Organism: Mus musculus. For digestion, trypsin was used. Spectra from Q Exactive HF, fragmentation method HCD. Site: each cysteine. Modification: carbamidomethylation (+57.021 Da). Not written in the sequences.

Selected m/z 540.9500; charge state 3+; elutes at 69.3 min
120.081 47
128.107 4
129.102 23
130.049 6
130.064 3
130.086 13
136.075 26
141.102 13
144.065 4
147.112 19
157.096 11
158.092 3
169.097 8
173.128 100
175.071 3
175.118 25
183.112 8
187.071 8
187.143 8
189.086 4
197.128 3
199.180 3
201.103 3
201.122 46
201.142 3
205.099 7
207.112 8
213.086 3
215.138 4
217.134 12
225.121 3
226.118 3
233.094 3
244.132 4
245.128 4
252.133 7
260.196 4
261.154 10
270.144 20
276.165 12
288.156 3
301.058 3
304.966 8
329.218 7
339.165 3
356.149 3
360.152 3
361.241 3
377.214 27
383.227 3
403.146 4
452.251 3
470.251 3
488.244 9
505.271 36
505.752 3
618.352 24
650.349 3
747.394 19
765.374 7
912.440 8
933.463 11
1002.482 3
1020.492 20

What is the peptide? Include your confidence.
SILSSLSGEELQTTR
Conf.: 98%

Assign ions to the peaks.
* 173.13 = a2
* 201.12 = b2
* 505.27 = y4
* 377.21 = y3
* 175.12 = y1
* 618.35 = y5
* 270.14 = int(LSS-H2O)
* 1020.49 = y9
* 747.39 = y6
* 276.17 = y2
* 933.46 = y8
* 488.24 = y4-NH3
* 187.07 = int(GE)
* 183.11 = b2-H2O
* 403.15 = int(SGEE)
* 244.13 = y4-H2O++
* 1002.48 = y9-H2O
* 383.23 = b4-H2O
* 158.09 = y1-NH3
* 175.07 = int(SS)
* 288.16 = int(LSS)

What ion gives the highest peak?
It is a2 at m/z 173.128: the first 2 residues (SI), charge 1+, minus CO.